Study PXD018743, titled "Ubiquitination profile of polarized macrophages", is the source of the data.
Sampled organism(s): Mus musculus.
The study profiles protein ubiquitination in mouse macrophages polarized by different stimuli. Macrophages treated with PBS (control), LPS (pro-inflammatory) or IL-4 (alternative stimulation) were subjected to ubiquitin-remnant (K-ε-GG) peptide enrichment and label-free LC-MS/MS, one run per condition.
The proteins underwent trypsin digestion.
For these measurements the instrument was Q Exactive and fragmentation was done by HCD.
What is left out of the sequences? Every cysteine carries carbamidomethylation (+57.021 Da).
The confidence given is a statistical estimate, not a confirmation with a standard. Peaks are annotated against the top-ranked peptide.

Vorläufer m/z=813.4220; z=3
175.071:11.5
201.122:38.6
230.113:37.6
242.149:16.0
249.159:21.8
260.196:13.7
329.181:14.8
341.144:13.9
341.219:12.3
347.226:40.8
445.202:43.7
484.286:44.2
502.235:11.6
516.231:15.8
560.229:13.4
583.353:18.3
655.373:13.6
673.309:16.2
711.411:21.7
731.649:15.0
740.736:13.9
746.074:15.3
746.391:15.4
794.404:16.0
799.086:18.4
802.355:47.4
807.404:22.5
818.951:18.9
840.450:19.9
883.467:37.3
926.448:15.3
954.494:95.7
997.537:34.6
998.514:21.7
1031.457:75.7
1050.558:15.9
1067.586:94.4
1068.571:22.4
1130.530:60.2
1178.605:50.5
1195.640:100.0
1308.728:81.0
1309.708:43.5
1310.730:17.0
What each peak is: y10+ 1195.640, y8+ 954.494, y9+ 1067.586, y11+ 1308.728, b8+ 1031.457, b9+ 1130.530, y10-NH3+ 1178.605, b6+ 802.355, y4+ 484.286, b3+ 445.202, y3+ 347.226, int. SL 201.122, int. TQ 230.113, y15++ 883.467, y17++ 997.537, prec-H2O+++ 807.404, y6+ 711.411, y7+ 840.450, y14++ 818.951, y5+ 583.353, b5+ 673.309, int. IQ 242.149, y9-NH3+ 1050.558, b8++ 516.231, int. TQV 329.181, y2+ 260.196, b4+ 560.229, int. QVI 341.219, a2+ 175.071
Peptide call: SDK(+114.04)DLETQVIQLNEQVHSLK [very strong]
Mods: a diglycine remnant of ubiquitin on K3; Formula: C103H172N30O38; Explained intensity: 80%; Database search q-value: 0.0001; Protein match: Microtubule-associated protein RP/EB family member 2 (Mapre2, Q8R001); Taxon: Mus musculus; Neutral mass: 2437.244 Da; Residues whose order the peaks leave open: S1-K3, T7-Q8, L19-K20